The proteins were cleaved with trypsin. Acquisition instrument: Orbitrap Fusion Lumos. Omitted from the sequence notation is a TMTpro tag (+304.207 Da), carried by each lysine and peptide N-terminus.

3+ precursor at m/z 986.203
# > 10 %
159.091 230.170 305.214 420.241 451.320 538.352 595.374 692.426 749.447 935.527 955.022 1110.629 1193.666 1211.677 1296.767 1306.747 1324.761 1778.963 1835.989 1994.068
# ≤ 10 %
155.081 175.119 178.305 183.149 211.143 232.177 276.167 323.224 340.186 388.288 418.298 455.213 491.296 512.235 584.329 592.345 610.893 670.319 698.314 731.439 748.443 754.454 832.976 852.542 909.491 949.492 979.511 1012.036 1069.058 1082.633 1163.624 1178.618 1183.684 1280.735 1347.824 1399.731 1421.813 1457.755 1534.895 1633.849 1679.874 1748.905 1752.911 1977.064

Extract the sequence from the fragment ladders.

The neutral mass of the precursor (m/z 986.203, 3+) is 2955.587 Da.

y ladder as read from the C-terminus, with water plus a proton (19.018) as the base:
y1 451.320: +432.302 = K(+304.21)
y2 538.352: +87.032 = S
y3 595.374: +57.022 = G
y4 692.426: +97.052 = P
y5 749.447: +57.021 = G
y6 935.527: +186.080 = W
y8 1178.618: +243.091 = possibly D + Q, or E + N, or G + W (order not shown)
Interval from the last y ion to the full peptide (MH+): 1777.98 = a stretch that the mass alone does not identify

We read the b series from the N-terminus, starting from a proton (1.007):
b1 420.241: +419.234 = D with the terminal +304.21
b2 852.542: +432.301 = K(+304.21)
b4 1110.629: +258.087 = a mass that would fit E + E
b5 1211.677: +101.048 = T
b6 1324.761: +113.084 = L/I
b7 1421.813: +97.052 = P
b8 1534.895: +113.082 = L/I
b10 1778.963: +244.068 = possibly D + E (order not shown)
b11 1835.989: +57.026 = G

The complement of y 935.527 lies 186.09 from b 1835.989: W

Partial sequence: DK(258.087 Da)TLPL(244.068 Da)GWWGPGSK. L stands for leucine or isoleucine, which have the same mass.

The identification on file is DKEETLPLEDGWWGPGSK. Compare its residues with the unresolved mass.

258.087 Da is EE, whose residues add up to 258.085.
244.068 Da is ED, whose residues add up to 244.070.
Peptide mass: 2955.580 Da (calculated).

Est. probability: 0.99
Annotation: 749.447 y5; 692.426 y4; 1324.761 b6; 1211.677 b5; 451.320 y1; 935.527 y6; 1110.629 b4; 595.374 y3; 1306.747 b6-H2O; 159.091 immonium W; 1835.989 b11; 538.352 y2; 1296.767 a6; 305.214 whole tag; 1778.963 b10; 420.241 b1; 1193.666 b5-H2O; 731.439 y5-H2O; 340.186 internal-PLE; 211.143 internal-LP; 1421.813 b7; 1534.895 b8; 1178.618 y8; 512.235 internal-PLEDG; 183.149 internal-LP-CO; 491.296 b3(2+); 455.213 internal-PLED; 698.314 internal-PLEDGW; 155.081 internal-GP; 1183.684 a5; 909.491 b11-H2O(2+); 1082.633 a4; 852.542 b2